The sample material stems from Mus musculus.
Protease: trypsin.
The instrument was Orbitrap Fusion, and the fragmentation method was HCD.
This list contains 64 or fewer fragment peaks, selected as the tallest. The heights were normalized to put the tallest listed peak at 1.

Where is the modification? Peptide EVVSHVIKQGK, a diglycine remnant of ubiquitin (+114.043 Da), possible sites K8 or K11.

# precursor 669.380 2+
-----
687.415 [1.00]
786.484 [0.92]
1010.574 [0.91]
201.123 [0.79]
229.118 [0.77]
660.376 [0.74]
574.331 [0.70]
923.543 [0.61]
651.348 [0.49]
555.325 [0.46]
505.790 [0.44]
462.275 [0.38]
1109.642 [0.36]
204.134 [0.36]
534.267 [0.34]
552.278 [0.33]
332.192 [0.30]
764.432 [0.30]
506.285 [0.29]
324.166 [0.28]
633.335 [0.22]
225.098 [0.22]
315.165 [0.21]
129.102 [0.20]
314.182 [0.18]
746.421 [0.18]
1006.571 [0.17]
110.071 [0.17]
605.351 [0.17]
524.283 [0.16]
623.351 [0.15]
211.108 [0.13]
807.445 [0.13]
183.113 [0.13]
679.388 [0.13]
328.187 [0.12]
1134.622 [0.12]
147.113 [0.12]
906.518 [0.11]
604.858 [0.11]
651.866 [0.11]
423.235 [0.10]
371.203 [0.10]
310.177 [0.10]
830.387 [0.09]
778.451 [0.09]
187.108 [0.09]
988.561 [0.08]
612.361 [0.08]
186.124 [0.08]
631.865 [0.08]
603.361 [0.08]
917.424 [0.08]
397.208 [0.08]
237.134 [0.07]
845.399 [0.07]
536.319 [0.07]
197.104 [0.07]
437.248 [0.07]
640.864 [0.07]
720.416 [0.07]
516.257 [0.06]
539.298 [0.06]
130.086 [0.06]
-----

Site = K8; peptide = EVVSHVIK(gg)QGK. With the modification on K8 there is a fit to y2 at 204.134, y3 at 332.192 and b8 at 1006.571; with it on K11 there is not.

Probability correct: 0.99
What each peak is: [(110.071, "imm. H"), (129.102, "y1-H2O"), (130.086, "y1-NH3"), (147.113, "y1"), (186.124, "y2-H2O"), (187.108, "y2-NH3"), (197.104, "int SH-CO"), (201.123, "a2"), (204.134, "y2"), (211.108, "b2-H2O"), (225.098, "int SH"), (229.118, "b2"), (237.134, "int HV"), (310.177, "b3-H2O"), (314.182, "y3-H2O"), (315.165, "y3-NH3"), (324.166, "int VSH"), (328.187, "b3"), (332.192, "y3"), (371.203, "int K(gg)Q"), (397.208, "b4-H2O"), (423.235, "int VVSH"), (437.248, "int SHVI"), (462.275, "y7^2+"), (505.790, "y8^2+"), (524.283, "a5"), (534.267, "b5-H2O"), (552.278, "b5"), (555.325, "y9^2+"), (574.331, "y4"), (604.858, "y10^2+"), (623.351, "a6"), (633.335, "b6-H2O"), (651.348, "b6"), (660.376, "parent-H2O^2+"), (687.415, "y5"), (746.421, "b7-H2O"), (764.432, "b7"), (786.484, "y6"), (906.518, "y7-NH3"), (923.543, "y7"), (988.561, "b8-H2O"), (1006.571, "b8"), (1010.574, "y8"), (1109.642, "y9"), (1134.622, "b9")]